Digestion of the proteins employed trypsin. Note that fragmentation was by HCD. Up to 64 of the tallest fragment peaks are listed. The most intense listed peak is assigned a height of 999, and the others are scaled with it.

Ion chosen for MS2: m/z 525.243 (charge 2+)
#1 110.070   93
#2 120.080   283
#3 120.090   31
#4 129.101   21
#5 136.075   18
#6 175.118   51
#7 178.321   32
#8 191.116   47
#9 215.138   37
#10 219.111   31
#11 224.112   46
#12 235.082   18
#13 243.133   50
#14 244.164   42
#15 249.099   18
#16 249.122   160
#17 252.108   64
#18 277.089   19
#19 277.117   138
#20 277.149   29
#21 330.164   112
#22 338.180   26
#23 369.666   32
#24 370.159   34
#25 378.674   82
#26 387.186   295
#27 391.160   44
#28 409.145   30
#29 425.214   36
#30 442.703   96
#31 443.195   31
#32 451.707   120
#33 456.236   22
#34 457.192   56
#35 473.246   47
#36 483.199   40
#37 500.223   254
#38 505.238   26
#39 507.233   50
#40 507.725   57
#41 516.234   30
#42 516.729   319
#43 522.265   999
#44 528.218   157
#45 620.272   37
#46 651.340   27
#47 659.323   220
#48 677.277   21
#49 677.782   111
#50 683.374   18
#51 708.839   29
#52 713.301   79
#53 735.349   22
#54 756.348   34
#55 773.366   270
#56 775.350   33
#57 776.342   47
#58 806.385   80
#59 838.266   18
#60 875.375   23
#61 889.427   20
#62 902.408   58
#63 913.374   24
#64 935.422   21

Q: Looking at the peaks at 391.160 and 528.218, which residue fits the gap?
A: Gap of 137.058 observed, consistent with residue mass 137.059 for histidine (H).

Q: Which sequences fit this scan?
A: FENHPSYR
How sure: 99%

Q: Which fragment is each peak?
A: 175.118 is y(1) +R; 338.180 is y(2) +Y; 425.214 is y(3) +S; 522.265 is y(4) +P; 659.323 is y(5) +H; 330.164 is y(5)++; 773.366 is y(6) +N; 387.186 is y(6)++; 902.408 is y(7) +E; 451.707 is y(7)++; 277.117 is b(2) +FE; 391.160 is b(3) +N; 528.218 is b(4) +H; 505.238 is y(4)-NH3; 378.674 is y(6)-NH3++; 442.703 is y(7)-H2O++; 443.195 is y(7)-NH3++; 249.122 is a(2); 500.223 is a(4); 516.234 is parent-H2O++; 516.729 is parent-NH3++; 224.112 is int. NH-CO; 252.108 is int. NH; 110.070 is immonium H; 120.080 is immonium F; 136.075 is immonium Y

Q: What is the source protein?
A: Vacuolar protein sorting-associated protein 1 (RHTO0S_07e05116g, A0A061AYZ0, Rhodotorula toruloides), residues 281 to 288; number of other genes with the same peptide: 1.